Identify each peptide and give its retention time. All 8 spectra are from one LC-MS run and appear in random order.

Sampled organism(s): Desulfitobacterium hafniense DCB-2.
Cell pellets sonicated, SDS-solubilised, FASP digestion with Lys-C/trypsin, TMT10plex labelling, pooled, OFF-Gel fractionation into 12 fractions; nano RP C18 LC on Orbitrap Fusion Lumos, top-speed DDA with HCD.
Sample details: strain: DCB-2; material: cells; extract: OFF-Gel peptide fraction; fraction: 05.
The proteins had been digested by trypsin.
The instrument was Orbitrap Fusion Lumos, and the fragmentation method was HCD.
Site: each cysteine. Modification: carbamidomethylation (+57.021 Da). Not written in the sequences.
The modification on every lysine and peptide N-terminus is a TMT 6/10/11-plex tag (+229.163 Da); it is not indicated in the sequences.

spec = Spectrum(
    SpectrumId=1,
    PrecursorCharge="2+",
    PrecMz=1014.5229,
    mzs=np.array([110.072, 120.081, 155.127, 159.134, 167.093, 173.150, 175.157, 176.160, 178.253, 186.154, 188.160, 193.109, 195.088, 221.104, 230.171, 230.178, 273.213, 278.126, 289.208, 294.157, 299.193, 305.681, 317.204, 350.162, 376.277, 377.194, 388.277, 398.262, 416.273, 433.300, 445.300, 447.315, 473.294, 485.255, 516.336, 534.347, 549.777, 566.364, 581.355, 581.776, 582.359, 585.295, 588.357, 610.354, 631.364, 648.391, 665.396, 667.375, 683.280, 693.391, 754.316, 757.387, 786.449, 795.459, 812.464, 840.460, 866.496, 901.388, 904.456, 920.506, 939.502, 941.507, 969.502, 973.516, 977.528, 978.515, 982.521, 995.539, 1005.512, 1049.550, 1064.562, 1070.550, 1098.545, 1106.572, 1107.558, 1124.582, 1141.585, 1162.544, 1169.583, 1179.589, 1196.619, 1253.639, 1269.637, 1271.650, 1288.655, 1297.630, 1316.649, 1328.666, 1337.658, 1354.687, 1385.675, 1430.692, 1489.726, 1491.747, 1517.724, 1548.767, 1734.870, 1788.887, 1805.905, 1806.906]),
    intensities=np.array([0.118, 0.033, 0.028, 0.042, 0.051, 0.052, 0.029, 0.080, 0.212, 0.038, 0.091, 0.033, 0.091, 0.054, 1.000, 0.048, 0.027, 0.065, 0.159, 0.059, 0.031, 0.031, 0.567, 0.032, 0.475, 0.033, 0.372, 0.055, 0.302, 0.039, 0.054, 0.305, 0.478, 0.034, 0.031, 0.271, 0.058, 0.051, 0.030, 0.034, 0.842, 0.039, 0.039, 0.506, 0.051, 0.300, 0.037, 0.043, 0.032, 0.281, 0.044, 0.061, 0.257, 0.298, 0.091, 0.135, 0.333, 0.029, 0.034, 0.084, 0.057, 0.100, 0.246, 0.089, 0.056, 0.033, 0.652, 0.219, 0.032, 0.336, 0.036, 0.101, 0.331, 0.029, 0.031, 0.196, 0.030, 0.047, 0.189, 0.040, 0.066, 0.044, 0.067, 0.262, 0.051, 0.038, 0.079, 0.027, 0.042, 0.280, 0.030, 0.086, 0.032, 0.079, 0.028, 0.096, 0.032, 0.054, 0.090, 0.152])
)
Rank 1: SVGHM[+15.9949]FEEAFNSAK
Confidence in the match: very high
Peak annotations:
376.277  y1
447.315  y2
534.347  y3
648.391  y4
795.459  y5
866.496  y6
995.539  y7
1124.582  y8
1271.650  y9
317.204  b1
416.273  b2
473.294  b3
610.354  b4
757.387  b5
904.456  b6
1162.544  b8
581.776  b8++
516.336  y3-H2O
631.364  y4-NH3
977.528  y7-H2O
978.515  y7-NH3
1106.572  y8-H2O
1107.558  y8-NH3
1253.639  y9-H2O
1354.687  y10-CH4SO
1491.747  y11-CH4SO
1548.767  y12-CH4SO
398.262  b2-H2O
693.391  b5-CH4SO
840.460  b6-CH4SO
969.502  b7-CH4SO
1098.545  b8-CH4SO
1169.583  b9-CH4SO
1316.649  b10-CH4SO
1430.692  b11-CH4SO
1517.724  b12-CH4SO
289.208  a1
388.277  a2
445.300  a3
582.359  a4
982.521  prec-CH4SO++
1005.512  prec-H2O++
167.093  int. GH-CO
195.088  int. GH
294.157  int. VGH
110.072  immonium H
120.081  immonium F
230.171  whole tag
Eluted at 79.7 min

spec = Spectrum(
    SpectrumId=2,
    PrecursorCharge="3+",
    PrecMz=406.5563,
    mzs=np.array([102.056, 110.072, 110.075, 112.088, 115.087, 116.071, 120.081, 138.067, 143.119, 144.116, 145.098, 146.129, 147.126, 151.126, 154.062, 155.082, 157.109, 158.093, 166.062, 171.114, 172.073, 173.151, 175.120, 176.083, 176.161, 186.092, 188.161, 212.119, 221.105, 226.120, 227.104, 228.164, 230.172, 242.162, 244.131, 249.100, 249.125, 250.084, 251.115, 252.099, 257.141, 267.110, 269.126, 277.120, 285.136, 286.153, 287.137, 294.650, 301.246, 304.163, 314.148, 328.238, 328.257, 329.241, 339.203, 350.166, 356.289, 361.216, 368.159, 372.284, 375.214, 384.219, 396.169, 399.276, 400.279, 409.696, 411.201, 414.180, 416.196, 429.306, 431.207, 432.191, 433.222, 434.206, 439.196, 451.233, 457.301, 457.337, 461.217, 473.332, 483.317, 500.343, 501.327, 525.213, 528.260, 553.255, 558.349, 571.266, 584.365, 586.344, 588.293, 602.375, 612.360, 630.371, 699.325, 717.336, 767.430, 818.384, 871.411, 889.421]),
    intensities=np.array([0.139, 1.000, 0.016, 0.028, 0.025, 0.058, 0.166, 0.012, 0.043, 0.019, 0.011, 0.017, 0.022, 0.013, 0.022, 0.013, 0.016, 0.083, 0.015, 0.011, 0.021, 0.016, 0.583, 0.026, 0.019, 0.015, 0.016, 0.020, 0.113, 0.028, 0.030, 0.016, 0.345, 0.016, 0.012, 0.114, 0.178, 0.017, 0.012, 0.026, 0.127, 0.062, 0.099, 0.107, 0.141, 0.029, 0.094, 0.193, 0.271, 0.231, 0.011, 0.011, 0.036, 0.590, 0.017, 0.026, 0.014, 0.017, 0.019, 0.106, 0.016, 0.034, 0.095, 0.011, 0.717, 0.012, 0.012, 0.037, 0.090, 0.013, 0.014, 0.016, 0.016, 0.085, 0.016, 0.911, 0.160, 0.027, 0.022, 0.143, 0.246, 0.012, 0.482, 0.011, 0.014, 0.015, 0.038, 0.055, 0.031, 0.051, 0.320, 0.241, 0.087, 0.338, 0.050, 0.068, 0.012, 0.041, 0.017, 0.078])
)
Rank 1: VATEHFER
Confidence in the match: very high
Peak annotations:
175.120  y1
304.163  y2
451.233  y3
226.120  y3++
588.293  y4
294.650  y4++
717.336  y5
818.384  y6
409.696  y6++
889.421  y7
329.241  b1
400.279  b2
501.327  b3
630.371  b4
767.430  b5
384.219  b5++
157.109  y1-H2O
158.093  y1-NH3
286.153  y2-H2O
287.137  y2-NH3
433.222  y3-H2O
434.206  y3-NH3
571.266  y4-NH3
699.325  y5-H2O
350.166  y5-H2O++
871.411  y7-H2O
483.317  b3-H2O
612.360  b4-H2O
375.214  b5-H2O++
301.246  a1
372.284  a2
473.332  a3
602.375  a4
249.100  int. EH-H2O
249.125  int. FE-CO
257.141  int. HF-CO
267.110  int. EH
277.120  int. FE
285.136  int. HF
368.159  int. TEH
396.169  int. EHF-H2O
414.180  int. EHF
439.196  int. ATEH
102.056  immonium E
110.072  immonium H
112.088  immonium R-NH3
120.081  immonium F
230.172  whole tag
Eluted at 53.7 min

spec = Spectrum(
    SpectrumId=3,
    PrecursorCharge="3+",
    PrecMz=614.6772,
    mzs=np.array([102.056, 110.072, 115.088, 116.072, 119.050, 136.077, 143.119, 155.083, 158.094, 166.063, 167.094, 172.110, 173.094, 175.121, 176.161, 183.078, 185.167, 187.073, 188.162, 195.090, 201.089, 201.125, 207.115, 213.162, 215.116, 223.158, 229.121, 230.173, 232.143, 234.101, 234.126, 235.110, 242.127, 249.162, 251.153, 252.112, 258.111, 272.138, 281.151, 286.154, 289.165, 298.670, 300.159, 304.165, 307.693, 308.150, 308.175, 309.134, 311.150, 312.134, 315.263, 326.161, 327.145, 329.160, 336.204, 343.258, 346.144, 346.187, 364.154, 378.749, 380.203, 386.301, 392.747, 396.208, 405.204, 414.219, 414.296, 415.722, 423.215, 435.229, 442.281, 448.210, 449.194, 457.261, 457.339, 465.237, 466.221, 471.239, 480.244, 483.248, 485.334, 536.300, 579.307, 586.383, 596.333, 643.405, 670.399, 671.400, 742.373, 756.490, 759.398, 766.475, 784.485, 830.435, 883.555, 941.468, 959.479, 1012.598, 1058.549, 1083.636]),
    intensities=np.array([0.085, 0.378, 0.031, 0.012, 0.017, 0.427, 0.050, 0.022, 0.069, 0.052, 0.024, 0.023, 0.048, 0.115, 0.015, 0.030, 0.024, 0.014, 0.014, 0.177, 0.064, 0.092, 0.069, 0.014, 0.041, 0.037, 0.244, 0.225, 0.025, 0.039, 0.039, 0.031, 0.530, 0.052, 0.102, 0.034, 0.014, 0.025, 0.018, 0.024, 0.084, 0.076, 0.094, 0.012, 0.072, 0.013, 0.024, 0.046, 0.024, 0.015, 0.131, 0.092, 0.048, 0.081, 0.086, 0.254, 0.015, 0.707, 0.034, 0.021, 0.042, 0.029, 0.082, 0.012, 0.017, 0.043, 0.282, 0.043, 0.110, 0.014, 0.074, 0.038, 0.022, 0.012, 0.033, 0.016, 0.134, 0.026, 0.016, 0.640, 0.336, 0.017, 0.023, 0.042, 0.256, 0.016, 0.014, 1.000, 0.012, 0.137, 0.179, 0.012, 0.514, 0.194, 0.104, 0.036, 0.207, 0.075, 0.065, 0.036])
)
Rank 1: IAAEGIVEAYIHGGGR
Confidence in the match: very high
Peak annotations:
175.121  y1
232.143  y2
289.165  y3
346.187  y4
483.248  y5
242.127  y5++
596.333  y6
298.670  y6++
759.398  y7
380.203  y7++
830.435  y8
415.722  y8++
959.479  y9
480.244  y9++
1058.549  y10
343.258  b1
414.296  b2
485.334  b3
671.400  b5
784.485  b6
883.555  b7
1012.598  b8
1083.636  b9
158.094  y1-NH3
215.116  y2-NH3
272.138  y3-NH3
329.160  y4-NH3
466.221  y5-NH3
579.307  y6-NH3
742.373  y7-NH3
941.468  y9-H2O
471.239  y9-H2O++
766.475  b6-H2O
315.263  a1
386.301  a2
457.339  a3
643.405  a5
756.490  a6
167.094  int. HG-CO
173.094  int. AE-CO
183.078  int. AE-H2O
185.167  int. IV-CO
187.073  int. EG
195.090  int. HG
201.089  int. AE
201.125  int. VE-CO
207.115  int. AY-CO
213.162  int. IV
223.158  int. IH-CO
229.121  int. VE
235.110  int. AY
251.153  int. IH
252.112  int. HGG
258.111  int. AEG
300.159  int. EGI
308.175  int. IHG
309.134  int. HGGG
346.144  int. EAY-H2O
364.154  int. EAY
414.219  int. YIH
102.056  immonium E
110.072  immonium H
136.077  immonium Y
230.173  whole tag
Eluted at 100.4 min

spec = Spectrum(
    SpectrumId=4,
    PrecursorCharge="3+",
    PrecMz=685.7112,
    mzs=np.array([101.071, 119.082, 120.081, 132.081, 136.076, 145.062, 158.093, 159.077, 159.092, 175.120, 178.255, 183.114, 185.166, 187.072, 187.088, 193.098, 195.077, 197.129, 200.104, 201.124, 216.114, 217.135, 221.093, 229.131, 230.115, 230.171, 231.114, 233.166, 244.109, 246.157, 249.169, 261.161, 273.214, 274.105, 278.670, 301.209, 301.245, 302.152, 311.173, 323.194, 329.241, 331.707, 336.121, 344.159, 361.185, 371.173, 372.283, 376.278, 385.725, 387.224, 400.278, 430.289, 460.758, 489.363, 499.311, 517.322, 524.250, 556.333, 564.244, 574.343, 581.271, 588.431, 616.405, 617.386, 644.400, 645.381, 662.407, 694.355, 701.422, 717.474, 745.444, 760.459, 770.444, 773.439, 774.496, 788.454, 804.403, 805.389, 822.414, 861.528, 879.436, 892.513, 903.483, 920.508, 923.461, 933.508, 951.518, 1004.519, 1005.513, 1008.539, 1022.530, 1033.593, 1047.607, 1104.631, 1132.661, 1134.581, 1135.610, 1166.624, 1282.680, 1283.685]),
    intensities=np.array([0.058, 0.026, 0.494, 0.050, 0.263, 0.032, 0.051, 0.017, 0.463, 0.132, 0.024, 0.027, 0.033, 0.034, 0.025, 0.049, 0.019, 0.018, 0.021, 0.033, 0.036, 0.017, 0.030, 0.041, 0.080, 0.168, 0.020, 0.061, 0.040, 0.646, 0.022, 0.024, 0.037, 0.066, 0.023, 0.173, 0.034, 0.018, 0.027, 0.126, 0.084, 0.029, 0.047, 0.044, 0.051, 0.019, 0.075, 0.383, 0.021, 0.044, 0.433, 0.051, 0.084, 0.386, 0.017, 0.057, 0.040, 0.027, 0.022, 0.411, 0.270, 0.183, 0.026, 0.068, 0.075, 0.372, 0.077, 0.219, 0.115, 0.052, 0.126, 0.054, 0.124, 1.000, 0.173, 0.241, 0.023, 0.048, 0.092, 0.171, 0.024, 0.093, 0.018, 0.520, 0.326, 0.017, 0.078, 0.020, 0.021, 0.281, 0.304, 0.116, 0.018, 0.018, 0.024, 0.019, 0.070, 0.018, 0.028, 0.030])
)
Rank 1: VTSGAQFIVTQLGYDAR
Confidence in the match: very high
Peak annotations:
175.120  y1
246.157  y2
361.185  y3
524.250  y4
581.271  y5
694.355  y6
822.414  y7
923.461  y8
1022.530  y9
1135.610  y10
1282.680  y11
329.241  b1
430.289  b2
517.322  b3
574.343  b4
645.381  b5
773.439  b6
920.508  b7
1033.593  b8
1132.661  b9
158.093  y1-NH3
229.131  y2-NH3
344.159  y3-NH3
564.244  y5-NH3
804.403  y7-H2O
805.389  y7-NH3
1004.519  y9-H2O
1005.513  y9-NH3
499.311  b3-H2O
556.333  b4-H2O
903.483  b7-NH3
301.245  a1
617.386  a5
745.444  a6
892.513  a7
145.062  int. SG
159.077  int. DA-CO
183.114  int. VT-H2O
187.072  int. DA
193.098  int. GY-CO
200.104  int. AQ
201.124  int. VT
221.093  int. GY
230.115  int. TQ
233.166  int. FI-CO
261.161  int. FI
336.121  int. GYD
101.071  immonium Q
120.081  immonium F
136.076  immonium Y
230.171  whole tag
1283.685  y11 13C
Apparently also in the isolation window: AVPFGSYGWSGEVIK, charge 3, m/z 685.72; its peaks: y1 376.278, b2 400.278, y2 489.363, y3 588.431, b4 644.400, b5 701.422, y4 717.474, y5 774.496, b6 788.454, y6 861.528, b7 951.518, b8 1008.539, y7 1047.607, y8 1104.631
Eluted at 106.5 min

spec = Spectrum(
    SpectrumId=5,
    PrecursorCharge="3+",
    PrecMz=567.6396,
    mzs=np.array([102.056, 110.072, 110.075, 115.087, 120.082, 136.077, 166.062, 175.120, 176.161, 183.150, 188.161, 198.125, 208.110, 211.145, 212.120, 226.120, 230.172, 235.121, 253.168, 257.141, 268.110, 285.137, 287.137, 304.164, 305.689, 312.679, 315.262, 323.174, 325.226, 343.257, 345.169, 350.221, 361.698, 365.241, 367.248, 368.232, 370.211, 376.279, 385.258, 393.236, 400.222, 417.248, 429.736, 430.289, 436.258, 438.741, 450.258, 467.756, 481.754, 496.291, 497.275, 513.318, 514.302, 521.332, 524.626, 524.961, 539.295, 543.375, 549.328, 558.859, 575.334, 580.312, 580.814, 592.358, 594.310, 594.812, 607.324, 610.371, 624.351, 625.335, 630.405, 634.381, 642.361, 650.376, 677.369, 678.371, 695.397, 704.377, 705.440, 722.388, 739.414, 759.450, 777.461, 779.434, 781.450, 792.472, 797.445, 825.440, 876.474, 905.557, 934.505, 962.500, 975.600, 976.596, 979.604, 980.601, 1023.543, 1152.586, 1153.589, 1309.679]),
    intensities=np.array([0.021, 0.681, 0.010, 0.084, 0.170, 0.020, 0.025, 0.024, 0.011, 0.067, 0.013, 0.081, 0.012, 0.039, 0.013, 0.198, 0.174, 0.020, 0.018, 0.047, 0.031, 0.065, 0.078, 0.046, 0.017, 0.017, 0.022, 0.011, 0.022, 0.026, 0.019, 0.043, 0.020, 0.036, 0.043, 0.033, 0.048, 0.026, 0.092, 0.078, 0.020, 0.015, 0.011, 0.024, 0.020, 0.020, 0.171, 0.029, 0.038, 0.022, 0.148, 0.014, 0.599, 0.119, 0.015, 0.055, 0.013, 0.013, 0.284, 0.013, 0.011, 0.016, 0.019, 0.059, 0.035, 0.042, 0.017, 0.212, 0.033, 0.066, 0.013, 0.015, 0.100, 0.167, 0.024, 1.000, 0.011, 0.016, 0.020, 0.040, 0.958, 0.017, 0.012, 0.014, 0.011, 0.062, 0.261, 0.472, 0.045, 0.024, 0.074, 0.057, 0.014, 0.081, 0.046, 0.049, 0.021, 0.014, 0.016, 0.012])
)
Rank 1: YGVEFHPQPIRE
Confidence in the match: very high
Peak annotations:
304.164  y2
417.248  y3
514.302  y4
642.361  y5
739.414  y6
370.211  y6++
876.474  y7
438.741  y7++
1023.543  y8
1152.586  y9
393.236  b1
450.258  b2
549.328  b3
678.371  b4
825.440  b5
962.500  b6
481.754  b6++
594.310  b8++
287.137  y2-NH3
400.222  y3-NH3
496.291  y4-H2O
497.275  y4-NH3
624.351  y5-H2O
625.335  y5-NH3
312.679  y5-H2O++
722.388  y6-NH3
361.698  y6-NH3++
429.736  y7-H2O++
365.241  a1
521.332  a3
650.376  a4
797.445  a5
934.505  a6
183.150  int. PI-CO
198.125  int. PQ-CO
211.145  int. PI
226.120  int. PQ
235.121  int. HP
257.141  int. FH-CO
285.137  int. FH
323.174  int. PQP
367.248  int. PIR
436.258  int. PQPI
592.358  int. PQPIR
102.056  immonium E
110.072  immonium H
120.082  immonium F
136.077  immonium Y
230.172  whole tag
594.812  b8++ 13C
1153.589  y9 13C
Eluted at 75.7 min

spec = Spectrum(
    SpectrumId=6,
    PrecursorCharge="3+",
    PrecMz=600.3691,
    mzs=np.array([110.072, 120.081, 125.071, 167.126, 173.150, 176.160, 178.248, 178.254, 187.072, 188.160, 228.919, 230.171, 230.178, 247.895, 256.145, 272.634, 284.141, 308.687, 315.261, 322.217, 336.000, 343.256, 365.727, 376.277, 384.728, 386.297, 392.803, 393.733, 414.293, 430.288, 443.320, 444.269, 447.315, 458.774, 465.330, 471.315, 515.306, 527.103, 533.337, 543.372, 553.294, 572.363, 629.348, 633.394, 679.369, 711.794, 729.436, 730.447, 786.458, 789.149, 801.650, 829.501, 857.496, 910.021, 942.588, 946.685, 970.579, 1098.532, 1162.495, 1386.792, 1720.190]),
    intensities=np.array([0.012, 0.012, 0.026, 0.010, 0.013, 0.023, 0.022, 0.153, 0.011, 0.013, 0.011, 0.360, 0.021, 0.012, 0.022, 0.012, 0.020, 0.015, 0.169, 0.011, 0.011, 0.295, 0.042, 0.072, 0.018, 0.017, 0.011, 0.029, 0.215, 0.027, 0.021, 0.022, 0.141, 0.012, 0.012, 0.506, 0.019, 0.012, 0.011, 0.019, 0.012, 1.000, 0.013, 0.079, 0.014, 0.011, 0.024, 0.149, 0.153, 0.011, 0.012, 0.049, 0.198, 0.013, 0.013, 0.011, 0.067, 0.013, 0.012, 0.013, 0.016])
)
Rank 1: LSLGEGAIVPWAK
Confidence in the match: very high
Peak annotations:
376.277  y1
447.315  y2
633.394  y3
730.447  y4
365.727  y4++
343.256  b1
430.288  b2
543.372  b3
729.436  b5
786.458  b6
857.496  b7
970.579  b8
308.687  y3-NH3++
315.261  a1
829.501  a7
942.588  a8
230.171  whole tag
Eluted at 113.0 min

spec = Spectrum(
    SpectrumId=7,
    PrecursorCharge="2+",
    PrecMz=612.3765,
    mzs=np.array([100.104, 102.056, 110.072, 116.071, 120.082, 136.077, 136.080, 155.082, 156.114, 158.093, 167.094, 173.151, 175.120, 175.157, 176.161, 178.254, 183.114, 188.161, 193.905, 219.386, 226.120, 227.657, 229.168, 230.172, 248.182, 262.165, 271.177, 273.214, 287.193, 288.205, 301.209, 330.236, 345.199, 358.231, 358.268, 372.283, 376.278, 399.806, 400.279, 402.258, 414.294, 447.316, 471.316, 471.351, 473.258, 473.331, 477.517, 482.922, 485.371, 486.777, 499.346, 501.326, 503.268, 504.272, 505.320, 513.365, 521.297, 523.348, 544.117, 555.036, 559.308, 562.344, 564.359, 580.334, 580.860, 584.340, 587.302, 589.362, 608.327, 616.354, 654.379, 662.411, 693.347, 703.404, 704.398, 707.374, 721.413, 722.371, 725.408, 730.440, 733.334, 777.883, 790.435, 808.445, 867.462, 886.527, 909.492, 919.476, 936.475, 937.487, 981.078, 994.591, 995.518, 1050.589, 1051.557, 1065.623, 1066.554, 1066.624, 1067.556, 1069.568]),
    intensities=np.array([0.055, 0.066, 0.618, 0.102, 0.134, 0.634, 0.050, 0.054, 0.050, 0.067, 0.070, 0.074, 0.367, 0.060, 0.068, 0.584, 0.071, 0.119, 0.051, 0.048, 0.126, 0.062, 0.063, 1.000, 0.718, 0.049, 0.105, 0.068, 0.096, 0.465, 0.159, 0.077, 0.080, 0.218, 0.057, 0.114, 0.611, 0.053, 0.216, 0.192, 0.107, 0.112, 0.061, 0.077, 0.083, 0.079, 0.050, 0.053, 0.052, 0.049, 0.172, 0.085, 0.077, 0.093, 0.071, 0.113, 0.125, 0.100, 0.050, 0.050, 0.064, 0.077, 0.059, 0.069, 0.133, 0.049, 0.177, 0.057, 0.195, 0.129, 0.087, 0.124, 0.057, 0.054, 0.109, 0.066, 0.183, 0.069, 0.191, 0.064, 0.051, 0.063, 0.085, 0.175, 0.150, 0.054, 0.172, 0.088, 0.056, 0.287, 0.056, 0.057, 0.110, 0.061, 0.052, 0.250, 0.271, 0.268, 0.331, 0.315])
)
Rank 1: GLVYGEK
Confidence in the match: very high
Peak annotations:
376.278  y1
505.320  y2
562.344  y3
725.408  y4
287.193  b1
400.279  b2
499.346  b3
662.411  b4
358.268  y1-H2O
372.283  a2
471.351  a3
102.056  immonium E
136.077  immonium Y
230.172  whole tag
Eluted at 73.2 min

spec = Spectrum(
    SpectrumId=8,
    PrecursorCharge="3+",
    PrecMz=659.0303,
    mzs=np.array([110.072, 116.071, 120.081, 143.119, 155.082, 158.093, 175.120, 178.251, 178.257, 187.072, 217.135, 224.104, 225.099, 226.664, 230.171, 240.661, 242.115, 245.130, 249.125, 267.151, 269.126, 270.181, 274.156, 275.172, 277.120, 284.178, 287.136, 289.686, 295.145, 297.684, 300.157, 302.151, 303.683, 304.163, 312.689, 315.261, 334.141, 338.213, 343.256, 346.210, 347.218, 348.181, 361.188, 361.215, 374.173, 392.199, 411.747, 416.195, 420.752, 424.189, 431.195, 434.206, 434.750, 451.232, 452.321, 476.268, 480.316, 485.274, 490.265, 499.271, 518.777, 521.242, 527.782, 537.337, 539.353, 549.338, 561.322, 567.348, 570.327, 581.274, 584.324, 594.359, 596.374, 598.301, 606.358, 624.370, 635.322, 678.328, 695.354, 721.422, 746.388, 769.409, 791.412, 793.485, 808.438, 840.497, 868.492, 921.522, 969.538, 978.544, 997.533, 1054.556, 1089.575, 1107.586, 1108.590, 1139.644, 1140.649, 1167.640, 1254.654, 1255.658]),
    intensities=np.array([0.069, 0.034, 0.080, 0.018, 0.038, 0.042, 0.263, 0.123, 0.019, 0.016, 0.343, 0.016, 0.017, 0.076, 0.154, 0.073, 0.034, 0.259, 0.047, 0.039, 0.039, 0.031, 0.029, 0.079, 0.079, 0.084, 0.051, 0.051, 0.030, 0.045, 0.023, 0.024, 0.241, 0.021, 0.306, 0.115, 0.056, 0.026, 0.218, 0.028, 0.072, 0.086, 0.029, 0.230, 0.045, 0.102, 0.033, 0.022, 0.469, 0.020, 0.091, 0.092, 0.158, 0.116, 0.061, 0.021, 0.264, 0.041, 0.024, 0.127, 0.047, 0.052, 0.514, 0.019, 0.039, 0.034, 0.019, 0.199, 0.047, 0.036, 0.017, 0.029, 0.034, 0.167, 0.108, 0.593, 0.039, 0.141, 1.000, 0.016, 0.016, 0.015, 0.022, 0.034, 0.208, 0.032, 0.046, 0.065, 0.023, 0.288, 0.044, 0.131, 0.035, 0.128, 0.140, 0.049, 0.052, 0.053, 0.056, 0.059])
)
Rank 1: IHSGPFEGLIPFFER
Confidence in the match: very high
Peak annotations:
175.120  y1
304.163  y2
451.232  y3
598.301  y4
695.354  y5
348.181  y5++
808.438  y6
921.522  y7
978.544  y8
1107.586  y9
1254.654  y10
343.256  b1
480.316  b2
240.661  b2++
567.348  b3
284.178  b3++
624.370  b4
312.689  b4++
721.422  b5
361.215  b5++
868.492  b6
434.750  b6++
997.533  b7
499.271  b7++
1054.556  b8
527.782  b8++
1167.640  b9
584.324  b9++
158.093  y1-NH3
287.136  y2-NH3
434.206  y3-NH3
581.274  y4-NH3
678.328  y5-NH3
791.412  y6-NH3
1089.575  y9-H2O
549.338  b3-H2O
275.172  b3-H2O++
606.358  b4-H2O
303.683  b4-H2O++
490.265  b7-H2O++
518.777  b8-H2O++
315.261  a1
452.321  a2
539.353  a3
596.374  a4
840.497  a6
969.538  a7
1139.644  a9
155.082  int. GP
187.072  int. EG
217.135  int. PF-CO
224.104  int. SGP-H2O
225.099  int. HS
242.115  int. SGP
245.130  int. PF
249.125  int. FE-CO
267.151  int. FF-CO
277.120  int. FE
295.145  int. FF
300.157  int. EGL
302.151  int. GPF
334.141  int. FEG
374.173  int. PFE
392.199  int. PFF
424.189  int. FFE
431.195  int. GPFE
521.242  int. PFFE
110.072  immonium H
120.081  immonium F
230.171  whole tag
1108.590  y9 13C
1140.649  a9 13C
1255.658  y10 13C
Eluted at 115.9 min